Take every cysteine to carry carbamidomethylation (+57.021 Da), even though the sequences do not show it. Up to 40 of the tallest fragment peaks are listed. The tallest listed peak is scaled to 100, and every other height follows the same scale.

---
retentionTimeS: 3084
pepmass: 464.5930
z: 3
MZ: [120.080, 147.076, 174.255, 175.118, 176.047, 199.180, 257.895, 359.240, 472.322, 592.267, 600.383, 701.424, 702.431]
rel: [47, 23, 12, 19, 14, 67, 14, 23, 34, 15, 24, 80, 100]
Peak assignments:
  175.118 y1 +R
  359.240 y3 +AL
  472.322 y4 +L
  600.383 y5 +Q
  701.424 y6 +T
  592.267 b6
  147.076 a2
  120.080 immonium F
Proposed peptide: SSAAQFVTQLALR - near certain
Modifications: none
Bonds covered: 6 of 12
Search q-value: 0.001
Source protein: Proteasome component Ecm29 N-terminal domain-containing protein (ecps-1, Q18983)
Measured neutral mass: 1390.757 Da
Order not fixed by the main ion series: S1-F6, A11-L12

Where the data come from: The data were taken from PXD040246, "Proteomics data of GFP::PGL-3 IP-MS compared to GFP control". Sample organism: Caenorhabditis elegans. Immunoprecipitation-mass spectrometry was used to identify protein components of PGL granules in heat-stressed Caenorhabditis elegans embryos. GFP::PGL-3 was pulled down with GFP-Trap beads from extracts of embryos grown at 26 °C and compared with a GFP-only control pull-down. Sample conditions: material: embryos; treatment: heat stress (26 °C); extract: GFP-Trap immunoprecipitation. Proteins were proteolysed with trypsin. Mass spectrometer: Orbitrap Exploris 480. Fragmentation method: HCD.